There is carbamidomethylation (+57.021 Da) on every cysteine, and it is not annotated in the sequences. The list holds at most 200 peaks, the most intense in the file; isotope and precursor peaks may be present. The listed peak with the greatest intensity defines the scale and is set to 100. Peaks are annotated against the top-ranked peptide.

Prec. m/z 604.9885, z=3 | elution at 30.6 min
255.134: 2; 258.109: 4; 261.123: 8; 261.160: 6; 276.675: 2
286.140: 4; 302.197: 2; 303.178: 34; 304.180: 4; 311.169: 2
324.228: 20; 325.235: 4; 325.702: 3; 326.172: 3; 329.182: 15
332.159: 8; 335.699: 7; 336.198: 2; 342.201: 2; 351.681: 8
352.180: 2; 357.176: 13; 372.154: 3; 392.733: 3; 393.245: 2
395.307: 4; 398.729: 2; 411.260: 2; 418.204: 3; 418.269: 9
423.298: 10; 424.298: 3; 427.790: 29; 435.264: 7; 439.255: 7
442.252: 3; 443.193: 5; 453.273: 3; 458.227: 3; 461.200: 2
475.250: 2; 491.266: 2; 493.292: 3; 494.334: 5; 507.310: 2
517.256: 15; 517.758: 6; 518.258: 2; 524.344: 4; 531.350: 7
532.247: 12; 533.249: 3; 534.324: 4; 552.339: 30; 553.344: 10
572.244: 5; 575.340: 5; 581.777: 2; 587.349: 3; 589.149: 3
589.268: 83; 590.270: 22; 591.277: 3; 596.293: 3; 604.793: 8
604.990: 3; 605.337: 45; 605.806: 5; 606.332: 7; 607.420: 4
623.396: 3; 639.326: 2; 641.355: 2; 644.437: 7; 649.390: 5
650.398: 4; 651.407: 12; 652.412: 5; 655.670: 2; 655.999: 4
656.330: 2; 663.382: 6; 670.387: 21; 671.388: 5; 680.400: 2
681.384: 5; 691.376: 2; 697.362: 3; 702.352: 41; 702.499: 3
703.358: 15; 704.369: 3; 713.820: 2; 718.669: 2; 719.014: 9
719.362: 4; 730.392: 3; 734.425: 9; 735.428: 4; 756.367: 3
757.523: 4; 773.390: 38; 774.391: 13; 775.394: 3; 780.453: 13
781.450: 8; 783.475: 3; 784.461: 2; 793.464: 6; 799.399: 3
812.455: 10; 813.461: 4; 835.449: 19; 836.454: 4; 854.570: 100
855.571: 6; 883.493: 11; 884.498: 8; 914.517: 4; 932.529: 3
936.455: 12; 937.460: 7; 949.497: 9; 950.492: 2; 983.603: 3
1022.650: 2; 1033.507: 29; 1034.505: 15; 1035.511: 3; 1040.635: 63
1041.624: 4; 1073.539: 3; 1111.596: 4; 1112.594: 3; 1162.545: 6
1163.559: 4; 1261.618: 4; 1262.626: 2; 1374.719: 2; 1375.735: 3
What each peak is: y2 +QR (303.178), y3 +D (418.204), y4 +N (532.247), y5 +G (589.268), y6 +L (702.352), y6 2+ (351.681), y7 +A (773.390), y8 +Y (936.455), y9 +P (1033.507), y9 2+ (517.256), y10 +E (1162.545), y10 2+ (581.777), y11 +V (1261.618), b3 +VEP (326.172), b4 +L (439.255), b5 +L (552.339), b6 +V (651.407), b7 +E (780.453), b10 +PYA (1111.596), y5-NH3 (572.244), y7-NH3 (756.367), b5-H2O (534.324), a4 (411.260), a5 (524.344), precursor 3+ (604.990), internal PLL (324.228), internal PYA (332.159), internal LVE (342.201), internal PLLV (423.298), internal EPLL (453.273), internal EPYA (461.200), internal PLLVEP (649.390), y2 isotope (304.180), internal PLL isotope (325.235), y6 2+ isotope (352.180), internal PLLV isotope (424.298), y9 2+ isotope (517.758), y9 2+ 2nd isotope (518.258), y4 isotope (533.249), b5 isotope (553.344), y5 isotope (590.270), y5 2nd isotope (591.277), internal PLLVEP isotope (650.398), b6 isotope (652.412), y6 isotope (703.358), y7 isotope (774.391), y7 2nd isotope (775.394), b7 isotope (781.450), y8 isotope (937.460), y9 isotope (1034.505), y9 2nd isotope (1035.511), b10 isotope (1112.594), y11 isotope (1262.626)
Ranked matches:
- VEPLLVEPYALGNDQR - secure
Precursor mass error: +1.1 ppm | From protein: Conserved domain protein (MXAN_3291, Q1D783) | Observed mass: 1811.944 Da | Order not shown by the fragments: V1-P3, Q15-R16

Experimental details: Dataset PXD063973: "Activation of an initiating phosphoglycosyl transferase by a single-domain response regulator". The sample analysed here came from Myxococcus xanthus DK 1622. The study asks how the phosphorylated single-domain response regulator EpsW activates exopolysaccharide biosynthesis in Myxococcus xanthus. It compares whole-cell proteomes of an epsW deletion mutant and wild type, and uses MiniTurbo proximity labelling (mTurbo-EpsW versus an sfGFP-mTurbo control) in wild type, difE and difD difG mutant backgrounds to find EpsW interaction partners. Sample conditions: strain: DK1622 background; material: cells. Enzyme: trypsin. Instrument: Orbitrap Exploris 480 (fragmentation by HCD).